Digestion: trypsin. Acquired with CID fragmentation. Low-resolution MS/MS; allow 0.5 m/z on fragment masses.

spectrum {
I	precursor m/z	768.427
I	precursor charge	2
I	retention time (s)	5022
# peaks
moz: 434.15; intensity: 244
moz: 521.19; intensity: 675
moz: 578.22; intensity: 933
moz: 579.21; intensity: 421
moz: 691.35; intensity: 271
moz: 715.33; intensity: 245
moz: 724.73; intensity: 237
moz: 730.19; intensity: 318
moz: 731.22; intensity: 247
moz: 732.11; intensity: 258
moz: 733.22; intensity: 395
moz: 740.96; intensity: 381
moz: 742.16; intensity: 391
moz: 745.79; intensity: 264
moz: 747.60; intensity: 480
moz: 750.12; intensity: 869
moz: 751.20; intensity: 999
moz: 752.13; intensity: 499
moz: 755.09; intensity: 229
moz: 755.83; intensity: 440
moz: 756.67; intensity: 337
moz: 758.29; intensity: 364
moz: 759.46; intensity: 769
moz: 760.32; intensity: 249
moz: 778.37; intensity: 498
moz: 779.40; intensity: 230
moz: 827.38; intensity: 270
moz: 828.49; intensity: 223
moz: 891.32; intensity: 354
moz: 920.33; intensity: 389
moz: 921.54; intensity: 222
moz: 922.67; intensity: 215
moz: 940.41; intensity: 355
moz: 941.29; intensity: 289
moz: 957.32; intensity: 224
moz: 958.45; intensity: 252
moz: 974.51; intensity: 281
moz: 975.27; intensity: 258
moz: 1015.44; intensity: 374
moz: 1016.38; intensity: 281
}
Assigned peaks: 434.15 y4; 521.19 y5 +S; 578.22 y6 +G; 691.35 y7 +L; 778.37 y8 +S; 891.32 y9 +L; 758.29 b7; 958.45 b9 +SL; 1015.44 b10 +G; 827.38 b8-H2O; 759.46 p-H2O(2+); 579.21 y6 13C; 779.40 y8 13C; 1016.38 b10 13C
Putative peptide: EFLAALLSLGSSATR [0.90]
Mods: none | Chemical formula: C68H114N18O22 | Bond coverage: 6 of 14 | Precursor neutral mass: 1534.839 Da